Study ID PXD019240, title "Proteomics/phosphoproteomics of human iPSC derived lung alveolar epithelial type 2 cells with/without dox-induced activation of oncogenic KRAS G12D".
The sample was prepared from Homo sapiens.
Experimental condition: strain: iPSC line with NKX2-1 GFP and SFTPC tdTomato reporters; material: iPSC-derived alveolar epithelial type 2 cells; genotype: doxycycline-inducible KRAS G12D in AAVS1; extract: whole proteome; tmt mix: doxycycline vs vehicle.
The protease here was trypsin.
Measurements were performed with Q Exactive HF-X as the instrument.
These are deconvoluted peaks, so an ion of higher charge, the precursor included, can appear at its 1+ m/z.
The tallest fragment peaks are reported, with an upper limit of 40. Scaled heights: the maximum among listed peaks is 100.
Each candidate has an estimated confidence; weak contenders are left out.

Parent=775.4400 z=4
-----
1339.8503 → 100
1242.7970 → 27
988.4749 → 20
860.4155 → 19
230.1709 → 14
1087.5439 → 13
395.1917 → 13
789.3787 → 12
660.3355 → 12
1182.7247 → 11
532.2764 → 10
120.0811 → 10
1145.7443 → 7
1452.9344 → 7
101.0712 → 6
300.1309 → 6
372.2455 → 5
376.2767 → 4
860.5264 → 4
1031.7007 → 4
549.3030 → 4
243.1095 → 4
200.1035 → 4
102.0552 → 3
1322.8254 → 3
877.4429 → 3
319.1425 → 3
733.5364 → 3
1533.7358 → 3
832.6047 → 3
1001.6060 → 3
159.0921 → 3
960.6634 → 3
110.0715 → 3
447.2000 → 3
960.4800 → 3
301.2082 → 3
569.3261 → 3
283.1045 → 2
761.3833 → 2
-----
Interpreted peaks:
- 101.0712: Imm-Q
- 102.0552: Imm-E
- 120.0811: Imm-F
- 200.1035: internal AQ
- 230.1709: whole tag
- 243.1095: internal NQ
- 300.1309: internal GNQ
- 301.2082: b1
- 319.1425: internal FGN
- 372.2455: b2
- 376.2767: y1
- 447.2000: internal FGNQ
- 532.2764: b3
- 660.3355: b4
- 733.5364: y2
- 761.3833: a5
- 789.3787: b5
- 832.6047: y3
- 860.4155: b6
- 960.4800: a7
- 960.6634: y4
- 988.4749: b7
- 1031.7007: y5
- 1087.5439: b8
- 1145.7443: y6
- 1242.7970: y7
- 1322.8254: y8-NH3
- 1339.8503: y8
- 1452.9344: y9
- 1533.7358: b12
Peptide matches:
  (tmt)-AAC(cam)QEAQVFGNQLIPPNAQVK(tmt)K(tmt) - 0.99
PTMs: a TMT 6/10/11-plex tag on the N-terminus, carbamidomethylation on C3, a TMT 6/10/11-plex tag on K21 and a TMT 6/10/11-plex tag on K22
Calculated mass: 3097.7315 Da
Mass error: -0.2 ppm
Matched intensity: 86%
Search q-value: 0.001
Observed mass: 3097.731 Da